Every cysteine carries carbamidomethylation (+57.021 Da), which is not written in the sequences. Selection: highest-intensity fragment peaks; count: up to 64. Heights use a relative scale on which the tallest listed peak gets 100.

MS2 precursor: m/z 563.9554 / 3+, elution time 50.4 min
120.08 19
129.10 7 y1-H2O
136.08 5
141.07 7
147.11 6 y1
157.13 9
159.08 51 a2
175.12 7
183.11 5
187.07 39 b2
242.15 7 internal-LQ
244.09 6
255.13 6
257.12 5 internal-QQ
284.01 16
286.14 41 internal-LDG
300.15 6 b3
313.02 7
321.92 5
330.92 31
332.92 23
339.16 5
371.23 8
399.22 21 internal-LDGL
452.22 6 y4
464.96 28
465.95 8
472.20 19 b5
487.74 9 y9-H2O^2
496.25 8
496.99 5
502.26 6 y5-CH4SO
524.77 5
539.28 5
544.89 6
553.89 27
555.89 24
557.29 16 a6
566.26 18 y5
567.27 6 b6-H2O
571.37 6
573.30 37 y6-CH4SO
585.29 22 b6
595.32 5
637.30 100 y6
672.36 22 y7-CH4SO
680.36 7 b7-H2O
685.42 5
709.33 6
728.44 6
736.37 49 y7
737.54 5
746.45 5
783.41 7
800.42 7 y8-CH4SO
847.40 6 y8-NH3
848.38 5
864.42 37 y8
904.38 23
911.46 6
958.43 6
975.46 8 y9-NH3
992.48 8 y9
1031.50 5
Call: DALDGLLQQVANM(ox)SAK [confident]
Formula: C70H120N20O26S
Precursor error: +2.4 ppm
Share of listed intensity explained: 61%
Backbone bonds with an ion: 11 of 15
From protein: RNA polymerase II elongation factor ELL (ELL, P55199)
Stretches of unproven order: D1-A2, D4-G5, M13-A15

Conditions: The biological source of the sample is Homo sapiens. The digesting enzyme was trypsin. Fragmentation mode: HCD.